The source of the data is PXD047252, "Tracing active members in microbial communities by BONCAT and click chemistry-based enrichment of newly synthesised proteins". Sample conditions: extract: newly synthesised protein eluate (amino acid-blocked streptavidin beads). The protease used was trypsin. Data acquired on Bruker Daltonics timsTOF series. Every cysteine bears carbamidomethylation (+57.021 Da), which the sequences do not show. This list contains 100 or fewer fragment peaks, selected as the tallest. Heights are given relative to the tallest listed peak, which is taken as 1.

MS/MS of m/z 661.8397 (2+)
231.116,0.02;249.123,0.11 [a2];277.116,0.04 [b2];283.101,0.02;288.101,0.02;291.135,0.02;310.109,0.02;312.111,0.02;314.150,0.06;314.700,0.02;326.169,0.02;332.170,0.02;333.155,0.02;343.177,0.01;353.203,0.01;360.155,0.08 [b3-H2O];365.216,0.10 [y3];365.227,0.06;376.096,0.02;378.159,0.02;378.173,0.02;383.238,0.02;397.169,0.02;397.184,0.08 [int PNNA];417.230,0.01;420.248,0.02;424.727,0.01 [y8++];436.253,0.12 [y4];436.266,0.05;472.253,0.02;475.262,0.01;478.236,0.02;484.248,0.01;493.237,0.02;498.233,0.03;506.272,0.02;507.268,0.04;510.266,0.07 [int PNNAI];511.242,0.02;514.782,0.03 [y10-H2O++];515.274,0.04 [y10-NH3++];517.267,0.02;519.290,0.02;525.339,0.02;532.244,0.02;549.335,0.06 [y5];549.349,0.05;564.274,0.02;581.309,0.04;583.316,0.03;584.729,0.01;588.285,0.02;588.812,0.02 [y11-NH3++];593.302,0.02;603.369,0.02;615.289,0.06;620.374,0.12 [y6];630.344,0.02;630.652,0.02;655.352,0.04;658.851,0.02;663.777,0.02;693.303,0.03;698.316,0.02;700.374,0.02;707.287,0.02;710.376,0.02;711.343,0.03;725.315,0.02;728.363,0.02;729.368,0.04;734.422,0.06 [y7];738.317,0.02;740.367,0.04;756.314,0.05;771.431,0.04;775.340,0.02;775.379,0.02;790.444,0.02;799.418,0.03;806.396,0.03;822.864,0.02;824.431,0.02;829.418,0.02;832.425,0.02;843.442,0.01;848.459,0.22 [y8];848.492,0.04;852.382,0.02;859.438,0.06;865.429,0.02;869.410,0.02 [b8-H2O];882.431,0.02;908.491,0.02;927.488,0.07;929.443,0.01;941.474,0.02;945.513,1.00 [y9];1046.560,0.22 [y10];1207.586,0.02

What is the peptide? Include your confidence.
EFTPNNAIAFAK
Chance of being right: 0.99

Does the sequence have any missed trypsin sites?
The peptide contains none.

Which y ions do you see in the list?
y3, y4, y5, y6, y7, y8, y9 and y10.